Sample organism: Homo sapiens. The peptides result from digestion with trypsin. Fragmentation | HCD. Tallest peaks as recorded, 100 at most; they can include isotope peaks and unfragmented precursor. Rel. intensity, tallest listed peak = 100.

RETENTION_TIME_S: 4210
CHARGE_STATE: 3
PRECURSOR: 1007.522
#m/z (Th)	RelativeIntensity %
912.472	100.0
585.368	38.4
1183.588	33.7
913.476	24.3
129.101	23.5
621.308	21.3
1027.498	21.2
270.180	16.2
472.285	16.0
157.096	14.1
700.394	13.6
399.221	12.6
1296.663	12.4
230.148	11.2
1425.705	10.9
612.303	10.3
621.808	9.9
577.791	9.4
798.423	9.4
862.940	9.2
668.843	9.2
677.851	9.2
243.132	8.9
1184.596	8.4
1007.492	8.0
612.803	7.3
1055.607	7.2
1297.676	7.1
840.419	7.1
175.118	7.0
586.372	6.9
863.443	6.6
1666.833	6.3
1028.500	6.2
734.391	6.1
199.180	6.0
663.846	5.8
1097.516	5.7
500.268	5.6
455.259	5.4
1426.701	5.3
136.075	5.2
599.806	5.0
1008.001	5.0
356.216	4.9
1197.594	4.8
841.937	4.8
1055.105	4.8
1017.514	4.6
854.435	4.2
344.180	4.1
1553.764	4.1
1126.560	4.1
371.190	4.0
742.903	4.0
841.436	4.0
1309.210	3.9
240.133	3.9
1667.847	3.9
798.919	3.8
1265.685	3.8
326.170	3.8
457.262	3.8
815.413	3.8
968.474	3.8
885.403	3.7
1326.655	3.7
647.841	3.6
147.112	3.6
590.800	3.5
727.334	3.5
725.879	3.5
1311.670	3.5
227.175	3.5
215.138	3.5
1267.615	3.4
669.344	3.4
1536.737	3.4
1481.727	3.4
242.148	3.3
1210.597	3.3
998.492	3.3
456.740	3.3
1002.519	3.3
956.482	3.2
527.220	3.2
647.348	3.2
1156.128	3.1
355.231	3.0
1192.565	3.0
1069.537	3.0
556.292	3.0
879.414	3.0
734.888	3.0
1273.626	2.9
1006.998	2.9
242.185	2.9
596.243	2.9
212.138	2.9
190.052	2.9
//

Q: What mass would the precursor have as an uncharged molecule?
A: M = (m/z − 1.00728) × 3 = 3019.544 Da.

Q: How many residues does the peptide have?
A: The peptide has 26 residues.

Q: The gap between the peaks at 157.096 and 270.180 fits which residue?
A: A residue mass of 113.084, that of leucine or isoleucine (L/I), matches the observed gap of 113.084.

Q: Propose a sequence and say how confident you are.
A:
#1 [Carbamyl]-LLETKPEYHSLLQELGVDPDDLPVTR, 0.99

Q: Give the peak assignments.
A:
175.118 → y1
472.285 → y4
585.368 → y5
700.394 → y6
815.413 → y7
912.472 → y8
456.740 → y8 2+
1027.498 → y9
1126.560 → y10
1183.588 → y11
1296.663 → y12
1425.705 → y13
1553.764 → y14
1002.519 → y18 2+
1311.670 → y23 2+
157.096 → b1
270.180 → b2
399.221 → b3
500.268 → b4
1017.514 → b8
577.791 → b9 2+
621.308 → b10 2+
677.851 → b11 2+
734.391 → b12 2+
798.423 → b13 2+
862.940 → b14 2+
455.259 → y4-NH3
1536.737 → y14-NH3
612.303 → b10-H2O 2+
668.843 → b11-H2O 2+
725.879 → b12-NH3 2+
854.435 → b14-NH3 2+
129.101 → a1
242.185 → a2
199.180 → int(LL-CO)
212.138 → int(TK-H2O)
215.138 → int(LE-CO)
227.175 → int(LL)
230.148 → int(TK)
242.148 → int(LQ)
243.132 → int(LE)
326.170 → int(DLP)
344.180 → int(LET)
355.231 → int(LLQ)
371.190 → int(LQE)
527.220 → int(PEYH)
727.334 → int(PEYHSL)
136.075 → immonium Y
586.372 → y5 M+1
612.803 → b10-H2O 2+ M+1
621.808 → b10 2+ M+1
669.344 → b11-H2O 2+ M+1
734.888 → b12 2+ M+1
798.919 → b13 2+ M+1
863.443 → b14 2+ M+1
913.476 → y8 M+1
1028.500 → y9 M+1
1184.596 → y11 M+1
1297.676 → y12 M+1
1426.701 → y13 M+1